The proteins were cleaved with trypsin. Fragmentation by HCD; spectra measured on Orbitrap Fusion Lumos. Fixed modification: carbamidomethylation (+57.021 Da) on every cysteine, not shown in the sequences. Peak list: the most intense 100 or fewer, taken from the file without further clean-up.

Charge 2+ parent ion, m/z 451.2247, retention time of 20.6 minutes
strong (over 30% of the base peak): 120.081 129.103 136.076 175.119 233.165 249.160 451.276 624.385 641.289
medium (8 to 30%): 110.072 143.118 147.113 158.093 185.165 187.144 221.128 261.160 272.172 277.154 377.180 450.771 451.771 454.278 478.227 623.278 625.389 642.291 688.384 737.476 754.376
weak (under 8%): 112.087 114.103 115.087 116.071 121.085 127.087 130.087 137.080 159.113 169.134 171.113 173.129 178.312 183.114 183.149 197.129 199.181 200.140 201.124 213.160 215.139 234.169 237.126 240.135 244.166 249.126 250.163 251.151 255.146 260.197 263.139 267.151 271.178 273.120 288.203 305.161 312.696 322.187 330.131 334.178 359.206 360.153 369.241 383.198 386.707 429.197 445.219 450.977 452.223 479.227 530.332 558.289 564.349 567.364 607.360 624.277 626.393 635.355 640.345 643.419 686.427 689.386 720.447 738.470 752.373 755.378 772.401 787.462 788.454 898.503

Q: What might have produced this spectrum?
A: FLYTSDR
Est. probability: 0.95
Close rivals: none close

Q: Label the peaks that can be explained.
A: 175.119: y1, 377.180: y3, 478.227: y4, 641.289: y5, 754.376: y6, 261.160: b2, 158.093: y1-NH3, 273.120: y2-NH3, 360.153: y3-NH3, 623.278: y5-H2O, 233.165: a2, 249.160: int(LY-CO), 277.154: int(LY), 112.087: imm R-NH3, 120.081: imm F, 136.076: imm Y, 121.085: imm F iso1, 137.080: imm Y iso1, 234.169: a2 iso1, 250.163: int(LY-CO) iso1, 479.227: y4 iso1, 624.277: y5-H2O iso1, 642.291: y5 iso1, 755.378: y6 iso1